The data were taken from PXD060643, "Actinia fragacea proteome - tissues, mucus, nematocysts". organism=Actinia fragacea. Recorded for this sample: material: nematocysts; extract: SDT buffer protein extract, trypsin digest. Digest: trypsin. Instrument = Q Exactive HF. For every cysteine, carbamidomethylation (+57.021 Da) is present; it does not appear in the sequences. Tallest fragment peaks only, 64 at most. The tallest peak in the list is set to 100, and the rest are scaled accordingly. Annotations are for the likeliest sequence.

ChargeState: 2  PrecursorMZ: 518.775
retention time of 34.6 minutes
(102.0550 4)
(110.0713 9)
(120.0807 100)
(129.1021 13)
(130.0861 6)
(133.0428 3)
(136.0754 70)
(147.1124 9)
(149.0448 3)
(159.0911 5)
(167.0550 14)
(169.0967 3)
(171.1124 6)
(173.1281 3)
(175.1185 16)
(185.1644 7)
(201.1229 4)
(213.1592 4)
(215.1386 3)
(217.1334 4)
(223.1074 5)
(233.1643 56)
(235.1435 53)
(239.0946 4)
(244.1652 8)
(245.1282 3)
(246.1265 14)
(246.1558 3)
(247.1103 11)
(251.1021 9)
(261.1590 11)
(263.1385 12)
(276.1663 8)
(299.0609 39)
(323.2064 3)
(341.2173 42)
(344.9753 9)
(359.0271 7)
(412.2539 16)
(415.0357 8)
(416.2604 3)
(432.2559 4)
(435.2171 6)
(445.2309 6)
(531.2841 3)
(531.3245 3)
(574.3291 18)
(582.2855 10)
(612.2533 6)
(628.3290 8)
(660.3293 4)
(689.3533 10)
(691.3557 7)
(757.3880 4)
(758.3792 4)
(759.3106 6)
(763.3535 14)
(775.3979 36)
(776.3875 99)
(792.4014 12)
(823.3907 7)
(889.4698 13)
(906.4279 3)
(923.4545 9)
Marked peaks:
y1 +R	175.1185
y2 +A	246.1558
y5 +NTL	574.3291
y6 +D	689.3533
y7 +S	776.3875
y8 +L	889.4698
b2 +FL	261.1590
y7-H2O	758.3792
a2	233.1643
imm(F)	120.0807
Top hit: FLSDNTLAR (very high, 99%)
PTMs: none; Chemical formula: C45H73N13O15; Intensity explained: 37%; Backbone bonds with an ion: 6 of 8; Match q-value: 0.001; Source protein: Unconventional myosin-Ia-like isoform X1 (LOC116301549, A0A6P8IHZ6); Order not shown by the fragments: N5-L7